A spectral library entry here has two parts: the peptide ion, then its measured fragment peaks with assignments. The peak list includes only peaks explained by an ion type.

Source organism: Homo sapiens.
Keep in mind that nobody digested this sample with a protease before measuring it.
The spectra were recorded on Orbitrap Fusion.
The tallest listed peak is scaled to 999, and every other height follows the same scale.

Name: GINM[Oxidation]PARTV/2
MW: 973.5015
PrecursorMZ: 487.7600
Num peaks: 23
86.096 118 imm L/I
87.055 31 imm N
112.087 13 imm R-NH3
143.117 164 a2
171.113 44 b2
219.134 15 y2
262.085 43 int(NM[Oxidation])
285.156 65 b3
375.235 32 y3
432.191 43 b4
446.273 24 y4
478.751 24 parent-H2O(2+)
479.247 44 parent-NH3(2+)
525.316 12 y5-H2O
543.326 458 y5
626.363 36 y6-CH4SO
690.361 60 y6
740.405 92 y7-CH4SO
756.385 20 b7
787.375 16 y7-NH3
804.403 303 y7
857.428 40 b8
974.509 999 parent
Estimated confidence: 0.99